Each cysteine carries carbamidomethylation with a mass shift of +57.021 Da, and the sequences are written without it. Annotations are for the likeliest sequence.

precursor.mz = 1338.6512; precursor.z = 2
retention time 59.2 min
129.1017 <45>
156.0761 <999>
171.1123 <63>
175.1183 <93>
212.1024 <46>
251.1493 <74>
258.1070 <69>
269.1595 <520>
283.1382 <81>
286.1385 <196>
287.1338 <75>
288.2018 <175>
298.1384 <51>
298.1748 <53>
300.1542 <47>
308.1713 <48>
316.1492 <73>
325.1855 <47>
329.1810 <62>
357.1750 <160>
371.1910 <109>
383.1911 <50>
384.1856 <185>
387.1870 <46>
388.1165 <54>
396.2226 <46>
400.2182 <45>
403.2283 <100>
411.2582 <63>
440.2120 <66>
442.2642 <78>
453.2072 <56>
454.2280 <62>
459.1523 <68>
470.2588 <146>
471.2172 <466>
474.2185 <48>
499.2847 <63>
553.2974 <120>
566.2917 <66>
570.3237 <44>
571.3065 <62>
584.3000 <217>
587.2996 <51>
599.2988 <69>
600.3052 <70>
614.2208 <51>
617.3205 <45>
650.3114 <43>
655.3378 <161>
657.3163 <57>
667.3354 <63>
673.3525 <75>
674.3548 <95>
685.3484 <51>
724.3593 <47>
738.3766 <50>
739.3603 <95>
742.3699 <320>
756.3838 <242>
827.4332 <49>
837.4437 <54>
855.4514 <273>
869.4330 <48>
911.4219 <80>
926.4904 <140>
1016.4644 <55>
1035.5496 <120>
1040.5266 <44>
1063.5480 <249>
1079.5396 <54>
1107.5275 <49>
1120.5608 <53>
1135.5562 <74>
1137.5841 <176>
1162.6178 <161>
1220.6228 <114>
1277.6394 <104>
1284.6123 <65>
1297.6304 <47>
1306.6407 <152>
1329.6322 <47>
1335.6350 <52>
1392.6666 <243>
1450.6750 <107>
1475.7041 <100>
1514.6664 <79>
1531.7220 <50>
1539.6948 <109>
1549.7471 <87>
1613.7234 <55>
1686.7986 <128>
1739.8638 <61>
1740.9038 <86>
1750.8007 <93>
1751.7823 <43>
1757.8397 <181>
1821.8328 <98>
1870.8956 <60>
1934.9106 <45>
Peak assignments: y1 at 156.0761; y2 at 269.1595; y3 at 384.1856; y4 at 471.2172; y5 at 584.3000; y6 at 655.3378; y7 at 742.3699; y10 at 1040.5266; y11 at 1137.5841; y12 at 1284.6123; y14 at 1514.6664; b2 at 171.1123; b3 at 286.1385; b4 at 357.1750; b5 at 470.2588; b6 at 571.3065; b7 at 685.3484; b8 at 756.3838; b9 at 855.4514; b10 at 926.4904; b11 at 1063.5480; b12 at 1162.6178; b13 at 1277.6394; b14 at 1392.6666; b15 at 1539.6948; b17 at 1750.8007; b18 at 1821.8328; b18++ at 911.4219; b19 at 1934.9106; y2-H2O at 251.1493; y4-H2O at 453.2072; y5-H2O at 566.2917; y7-H2O at 724.3593; y11-NH3 at 1120.5608; y12-CH4SO at 1220.6228; y14-CH4SO at 1450.6750; y15-CH4SO at 1549.7471; y16-CH4SO at 1686.7986; y17-CH4SO at 1757.8397; b6-H2O at 553.2974; b7-H2O at 667.3354; b8-H2O at 738.3766; b8-NH3 at 739.3603; b9-H2O at 837.4437; b15-CH4SO at 1475.7041; a4 at 329.1810; a5 at 442.2642; a11 at 1035.5496; p-CH4SO++ at 1306.6407; p-H2O++ at 1329.6322; int. PN at 212.1024; int. ADA at 258.1070; int. PNA at 283.1382; int. TNA at 287.1338; int. LSD-H2O at 298.1384; int. DAL at 300.1542; int. VAH at 308.1713; int. LSD at 316.1492; int. ADAL at 371.1910; int. ALSD at 387.1870; int. PNAL at 396.2226; int. ALTN at 400.2182
First choice: VADALTNAVAHVDDM[Oxidation]PNALSALSDLH, 0.99
Precursor error: +0.7 ppm
Intensity explained: 78%
Bond coverage: 24 of 25

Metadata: Source species: Homo sapiens. Experimental condition: clinical group: histologically normal; time: fetal; material: testis; extract: basic reversed-phase peptide fractionation; method: basic reversed-phase fractionation, LTQ Orbitrap Elite; fraction: 24. Which fragmentation method? HCD.